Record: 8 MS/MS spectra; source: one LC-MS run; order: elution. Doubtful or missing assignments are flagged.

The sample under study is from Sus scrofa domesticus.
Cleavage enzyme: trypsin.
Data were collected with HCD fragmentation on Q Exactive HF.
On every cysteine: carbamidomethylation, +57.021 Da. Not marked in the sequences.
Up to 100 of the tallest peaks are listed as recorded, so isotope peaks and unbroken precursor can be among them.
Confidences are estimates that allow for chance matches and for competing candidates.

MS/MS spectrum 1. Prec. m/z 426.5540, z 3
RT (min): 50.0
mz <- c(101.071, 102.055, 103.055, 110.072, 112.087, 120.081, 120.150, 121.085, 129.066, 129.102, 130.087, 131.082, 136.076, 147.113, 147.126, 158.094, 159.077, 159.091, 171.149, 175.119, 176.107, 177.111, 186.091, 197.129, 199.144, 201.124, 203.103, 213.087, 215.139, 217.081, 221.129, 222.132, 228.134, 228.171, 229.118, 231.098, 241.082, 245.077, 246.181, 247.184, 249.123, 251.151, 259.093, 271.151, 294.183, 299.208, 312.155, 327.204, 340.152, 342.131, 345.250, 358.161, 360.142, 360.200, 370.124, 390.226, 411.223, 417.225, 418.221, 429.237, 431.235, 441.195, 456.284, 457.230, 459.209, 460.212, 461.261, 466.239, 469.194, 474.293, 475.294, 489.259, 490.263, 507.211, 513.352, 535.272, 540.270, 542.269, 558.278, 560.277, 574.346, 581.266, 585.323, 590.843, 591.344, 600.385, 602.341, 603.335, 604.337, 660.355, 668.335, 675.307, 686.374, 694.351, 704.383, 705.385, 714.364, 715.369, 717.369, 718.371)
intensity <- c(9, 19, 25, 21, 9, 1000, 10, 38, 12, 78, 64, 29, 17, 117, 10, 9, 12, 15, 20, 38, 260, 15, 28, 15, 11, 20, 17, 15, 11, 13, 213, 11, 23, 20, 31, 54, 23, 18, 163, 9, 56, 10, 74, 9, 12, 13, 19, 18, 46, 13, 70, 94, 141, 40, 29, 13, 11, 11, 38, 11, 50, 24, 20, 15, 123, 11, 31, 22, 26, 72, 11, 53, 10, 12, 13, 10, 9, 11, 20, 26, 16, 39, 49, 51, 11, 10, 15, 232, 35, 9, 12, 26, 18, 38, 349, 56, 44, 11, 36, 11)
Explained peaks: imm. Q = 101.071, imm. E = 102.055, imm. R-NH3 = 112.087, imm. F = 120.081, imm. F iso1 = 121.085, y1-NH3 = 158.094, y1 = 175.119, b2 = 271.151, internal-LDE-H2O = 340.152, internal-LDE = 358.161, y3 = 360.200, a3 = 390.226, b3 = 418.221, y4 = 431.235, a4 = 461.261, b4 = 489.259, b4 iso1 = 490.263, y5-H2O = 542.269, y5 = 560.277, a5 = 574.346, b5 = 602.341, y6 = 675.307, b6 = 717.369, b6 iso1 = 718.371
Proposed sequence: RNFALDEAGQR selected as M+1, probability 0.85
Monoisotopic mass: 1275.6320 Da
Precursor neutral mass: 1276.640 Da (M+1 peak)

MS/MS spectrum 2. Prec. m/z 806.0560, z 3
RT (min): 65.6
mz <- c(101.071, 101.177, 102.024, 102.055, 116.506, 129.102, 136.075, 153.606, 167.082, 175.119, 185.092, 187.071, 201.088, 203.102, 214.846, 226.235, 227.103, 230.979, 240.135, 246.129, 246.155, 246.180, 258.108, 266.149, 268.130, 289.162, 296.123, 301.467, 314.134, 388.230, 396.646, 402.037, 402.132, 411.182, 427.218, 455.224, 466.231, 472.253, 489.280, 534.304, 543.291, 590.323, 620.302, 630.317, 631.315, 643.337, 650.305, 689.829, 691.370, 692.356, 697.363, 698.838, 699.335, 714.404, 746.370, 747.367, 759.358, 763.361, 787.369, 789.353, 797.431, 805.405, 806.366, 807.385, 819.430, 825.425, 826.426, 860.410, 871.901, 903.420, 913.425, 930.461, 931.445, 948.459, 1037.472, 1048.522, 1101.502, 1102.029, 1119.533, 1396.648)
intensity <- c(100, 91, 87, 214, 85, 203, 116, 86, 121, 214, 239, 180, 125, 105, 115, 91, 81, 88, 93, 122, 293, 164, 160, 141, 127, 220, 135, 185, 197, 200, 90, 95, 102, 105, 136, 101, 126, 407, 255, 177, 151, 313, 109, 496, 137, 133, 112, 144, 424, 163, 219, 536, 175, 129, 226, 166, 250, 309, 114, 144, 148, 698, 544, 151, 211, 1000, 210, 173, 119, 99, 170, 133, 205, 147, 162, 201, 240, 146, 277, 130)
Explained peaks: imm. Q = 101.071, imm. E = 102.055, imm. Y = 136.075, y1 = 175.119, y3 = 289.162, y4 = 388.230, y9-NH3++ = 466.231, y5-NH3 = 472.253, y5 = 489.280, b4 = 534.304, y6 = 590.323, y7 = 691.370, b5 = 697.363, y20+++ = 699.335, y16-NH3++ = 787.369, a6 = 797.431, y8 = 819.430, b6 = 825.425, b6 iso1 = 826.426, b16++ = 913.425, y9-H2O = 930.461, y9-NH3 = 931.445, y9 = 948.459, y11 = 1119.533
Proposed sequence: YRITYQPSTGEGNEQTTTVGGR selected as M+1, probability 0.99
Monoisotopic mass: 2414.1462 Da
Precursor neutral mass: 2415.146 Da (M+1 peak)

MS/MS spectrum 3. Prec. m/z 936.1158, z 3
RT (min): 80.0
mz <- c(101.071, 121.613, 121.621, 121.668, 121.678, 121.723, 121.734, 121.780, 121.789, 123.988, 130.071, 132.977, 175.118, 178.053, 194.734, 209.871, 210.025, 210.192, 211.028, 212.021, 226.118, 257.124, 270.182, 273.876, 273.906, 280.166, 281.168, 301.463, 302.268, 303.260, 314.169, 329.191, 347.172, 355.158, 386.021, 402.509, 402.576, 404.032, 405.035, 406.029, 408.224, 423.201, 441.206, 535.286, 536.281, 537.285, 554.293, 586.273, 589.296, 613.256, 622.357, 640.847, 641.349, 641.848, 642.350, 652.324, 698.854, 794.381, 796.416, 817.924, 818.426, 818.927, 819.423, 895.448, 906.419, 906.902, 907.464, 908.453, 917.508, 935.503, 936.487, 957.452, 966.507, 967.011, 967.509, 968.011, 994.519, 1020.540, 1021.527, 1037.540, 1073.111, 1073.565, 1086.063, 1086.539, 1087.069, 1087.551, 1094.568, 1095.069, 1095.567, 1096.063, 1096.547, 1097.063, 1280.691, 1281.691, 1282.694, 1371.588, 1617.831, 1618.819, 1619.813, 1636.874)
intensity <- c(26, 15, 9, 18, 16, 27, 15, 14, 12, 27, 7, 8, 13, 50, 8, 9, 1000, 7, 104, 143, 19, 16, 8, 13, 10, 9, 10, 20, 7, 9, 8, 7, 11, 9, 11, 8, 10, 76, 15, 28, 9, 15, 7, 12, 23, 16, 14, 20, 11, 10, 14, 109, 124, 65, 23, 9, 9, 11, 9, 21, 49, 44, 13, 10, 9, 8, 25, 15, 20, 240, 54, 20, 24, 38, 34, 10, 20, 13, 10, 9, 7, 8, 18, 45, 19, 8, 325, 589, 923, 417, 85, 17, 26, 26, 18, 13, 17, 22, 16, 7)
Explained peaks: imm. Q = 101.071, y1 = 175.118, b3-NH3 = 314.169, y3-H2O = 329.191, y5 = 535.286, y7 = 794.381, b8 = 895.448, y16++ = 906.419, y8 = 957.452, b9 = 994.519, b10-H2O = 1073.565
Proposed sequence: KTTTYTQAVPQSQGDLEYQMSTTAR selected as M+1, probability 0.60
Precursor neutral mass: 2805.326 Da (M+1 peak)

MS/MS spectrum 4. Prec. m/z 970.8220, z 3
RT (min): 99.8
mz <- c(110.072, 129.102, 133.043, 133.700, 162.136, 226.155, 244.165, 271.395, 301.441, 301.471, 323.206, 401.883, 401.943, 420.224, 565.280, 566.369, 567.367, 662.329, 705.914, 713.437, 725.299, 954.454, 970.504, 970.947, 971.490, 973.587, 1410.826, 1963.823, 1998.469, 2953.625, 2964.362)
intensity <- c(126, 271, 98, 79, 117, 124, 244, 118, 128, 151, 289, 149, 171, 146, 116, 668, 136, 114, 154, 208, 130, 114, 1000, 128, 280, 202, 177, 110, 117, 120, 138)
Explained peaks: y1-H2O = 129.102, imm. C(cam) = 133.043, y2-H2O = 226.155, y2 = 244.165, internal-KPP = 323.206, internal-PPCPI = 565.280, y5 = 566.369, y5 iso1 = 567.367, y13++ = 705.914, y6 = 713.437, b8 = 954.454, y8 = 973.587, y13 = 1410.826
Proposed sequence: TKPPCPICPACESPGPSVFIFPPKPK selected as M+2, probability 0.60
Precursor neutral mass: 2909.444 Da (M+2 peak)

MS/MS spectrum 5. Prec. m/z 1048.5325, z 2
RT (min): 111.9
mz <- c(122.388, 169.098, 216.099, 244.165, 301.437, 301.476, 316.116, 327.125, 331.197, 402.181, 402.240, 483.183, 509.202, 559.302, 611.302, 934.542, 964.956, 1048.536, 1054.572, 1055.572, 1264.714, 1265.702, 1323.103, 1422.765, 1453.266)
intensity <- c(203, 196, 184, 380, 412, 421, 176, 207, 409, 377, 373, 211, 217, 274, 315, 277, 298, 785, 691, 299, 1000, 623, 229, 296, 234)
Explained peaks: y2 = 244.165, y3 = 331.197, y5 = 559.302, internal-PLEGVD = 611.302, y10 = 1054.572, y10 iso1 = 1055.572, y12 = 1264.714, y14 = 1422.765
Proposed sequence: TAEN[+0.9840]GAQSAPLPLEGVDISPK selected as M+1, probability 0.85 or TAENGAQ[+0.9840]SAPLPLEGVDISPK selected as M+1, probability 0.05
Monoisotopic mass: 2094.0481 Da
Precursor neutral mass: 2095.050 Da (M+1 peak)

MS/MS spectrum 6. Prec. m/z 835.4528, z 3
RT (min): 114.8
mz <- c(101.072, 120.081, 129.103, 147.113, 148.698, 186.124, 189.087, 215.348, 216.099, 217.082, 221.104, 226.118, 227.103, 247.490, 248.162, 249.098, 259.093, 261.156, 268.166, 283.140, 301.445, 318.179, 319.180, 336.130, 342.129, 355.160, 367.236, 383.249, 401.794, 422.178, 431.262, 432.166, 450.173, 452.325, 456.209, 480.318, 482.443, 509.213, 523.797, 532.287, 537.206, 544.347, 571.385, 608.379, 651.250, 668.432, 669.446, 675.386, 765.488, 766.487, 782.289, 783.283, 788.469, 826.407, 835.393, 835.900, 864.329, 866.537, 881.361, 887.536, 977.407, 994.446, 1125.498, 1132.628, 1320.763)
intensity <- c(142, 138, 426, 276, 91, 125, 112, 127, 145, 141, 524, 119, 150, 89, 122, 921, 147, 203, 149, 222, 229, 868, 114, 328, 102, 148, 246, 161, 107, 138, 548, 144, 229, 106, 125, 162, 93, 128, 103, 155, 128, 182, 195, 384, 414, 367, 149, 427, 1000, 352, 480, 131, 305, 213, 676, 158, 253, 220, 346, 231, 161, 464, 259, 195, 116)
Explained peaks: imm. Q = 101.072, y1-H2O = 129.103, y1 = 147.113, y2 = 248.162, b3 = 268.166, internal-QPE = 355.160, b4 = 367.236, y7++ = 383.249, a5 = 452.325, internal-PEQT = 456.209, b5 = 480.318, y5 = 571.385, b6 = 608.379, y6 = 668.432, y7 = 765.488, y7 iso1 = 766.487, y8 = 866.537
Proposed sequence: APVVLQPEQTVSEEETPPPLLTK selected as M+2, probability 0.90
Monoisotopic mass: 2501.3265 Da
Precursor neutral mass: 2503.337 Da (M+2 peak)

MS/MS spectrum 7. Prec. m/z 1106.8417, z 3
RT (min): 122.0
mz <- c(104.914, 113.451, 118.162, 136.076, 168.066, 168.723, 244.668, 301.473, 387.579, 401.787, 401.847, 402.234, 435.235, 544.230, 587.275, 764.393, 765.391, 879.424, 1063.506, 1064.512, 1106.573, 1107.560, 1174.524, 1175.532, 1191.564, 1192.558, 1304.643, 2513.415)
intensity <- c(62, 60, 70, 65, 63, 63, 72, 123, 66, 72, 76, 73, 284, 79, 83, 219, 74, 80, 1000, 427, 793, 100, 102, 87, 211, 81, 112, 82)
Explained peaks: imm. Y = 136.076, y3 = 435.235, y10-H2O++ = 587.275, y6 = 764.393, y6 iso1 = 765.391, y7 = 879.424, y9 = 1063.506, y9 iso1 = 1064.512, y10 = 1191.564, y10 iso1 = 1192.558, y11 = 1304.643
Proposed sequence: ECEEIIRN[+0.9840]GGETSEMYLIQPSDSIEPYR selected as M+2, probability 0.40 or ECEEIIRNGGETSEMYLIQPSDSIEPYR selected as M+3, probability 0.20
The extra dalton could be deamidation or an isotope peak.
Precursor neutral mass: 3317.503 Da (M+2 peak)

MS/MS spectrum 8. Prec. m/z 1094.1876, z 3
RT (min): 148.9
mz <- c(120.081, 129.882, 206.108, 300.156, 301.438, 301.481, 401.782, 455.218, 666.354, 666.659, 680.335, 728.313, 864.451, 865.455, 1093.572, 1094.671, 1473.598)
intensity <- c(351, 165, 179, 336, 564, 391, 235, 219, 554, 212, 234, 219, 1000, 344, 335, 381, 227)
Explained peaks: imm. F = 120.081, b3 = 300.156, y6 = 666.354, y8 = 864.451, y8 iso1 = 865.455, b15-H2O = 1473.598
Proposed sequence: EGLLSMANAGCNTN[+0.9840]GSQFFITTVPTPHLDGK selected as M+2, probability 0.40 or EGLLSMAN[+0.9840]AGCNTNGSQFFITTVPTPHLDGK selected as M+2, probability 0.10 or EGLLSMANAGCN[+0.9840]TNGSQFFITTVPTPHLDGK selected as M+2, probability 0.05
Precursor neutral mass: 3279.541 Da (M+2 peak)